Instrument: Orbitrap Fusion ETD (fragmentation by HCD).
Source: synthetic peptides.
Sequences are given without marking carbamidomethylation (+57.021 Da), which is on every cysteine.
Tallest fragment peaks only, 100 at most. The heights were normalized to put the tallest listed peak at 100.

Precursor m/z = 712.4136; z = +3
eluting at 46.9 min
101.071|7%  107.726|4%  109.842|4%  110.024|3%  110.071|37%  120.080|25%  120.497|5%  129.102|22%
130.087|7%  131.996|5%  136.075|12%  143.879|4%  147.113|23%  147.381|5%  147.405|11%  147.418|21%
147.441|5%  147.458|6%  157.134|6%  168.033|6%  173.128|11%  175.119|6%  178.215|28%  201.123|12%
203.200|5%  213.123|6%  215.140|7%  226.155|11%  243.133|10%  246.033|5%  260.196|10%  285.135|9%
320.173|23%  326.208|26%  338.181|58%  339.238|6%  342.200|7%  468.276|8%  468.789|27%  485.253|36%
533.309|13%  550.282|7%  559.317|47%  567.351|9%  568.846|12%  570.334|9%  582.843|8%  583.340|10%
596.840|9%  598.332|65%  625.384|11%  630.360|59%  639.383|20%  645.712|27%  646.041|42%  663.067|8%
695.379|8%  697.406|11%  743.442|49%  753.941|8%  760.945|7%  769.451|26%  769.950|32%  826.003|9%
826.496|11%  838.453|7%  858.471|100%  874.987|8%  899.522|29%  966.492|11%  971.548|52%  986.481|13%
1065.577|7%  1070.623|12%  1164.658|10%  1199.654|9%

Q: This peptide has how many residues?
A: Its length is 19 residues.

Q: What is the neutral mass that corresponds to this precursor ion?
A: First m/z − 1.00728, then × 3: 2134.219 Da.

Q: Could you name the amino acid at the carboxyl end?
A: Lysine (K)

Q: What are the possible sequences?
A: SLHFLPKLEVLDLAGNQLK - high

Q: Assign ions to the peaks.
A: 147.113 -> y1, 260.196 -> y2, 559.317 -> y5, 630.360 -> y6, 743.442 -> y7, 858.471 -> y8, 971.548 -> y9, 1070.623 -> y10, 1199.654 -> y11, 769.451 -> y14++, 826.003 -> y15++, 899.522 -> y16++, 645.712 -> y17+++, 201.123 -> b2, 338.181 -> b3, 485.253 -> b4, 243.133 -> b4++, 598.332 -> b5, 695.379 -> b6, 468.789 -> b8++, 533.309 -> b9++, 1164.658 -> b10, 582.843 -> b10++, 639.383 -> b11++, 129.102 -> y1-H2O, 130.087 -> y1-NH3, 760.945 -> y14-NH3++, 320.173 -> b3-H2O, 173.128 -> a2, 570.334 -> a5, 226.155 -> int PK, 285.135 -> int HF, 339.238 -> int LPK, 342.200 -> int LEV, 468.276 -> int PKLE, 567.351 -> int PKLEV, 101.071 -> Q immonium, 110.071 -> H immonium, 120.080 -> F immonium, 583.340 -> b10++ M+1, 646.041 -> y17+++ M+1, 769.950 -> y14++ M+1, 826.496 -> y15++ M+1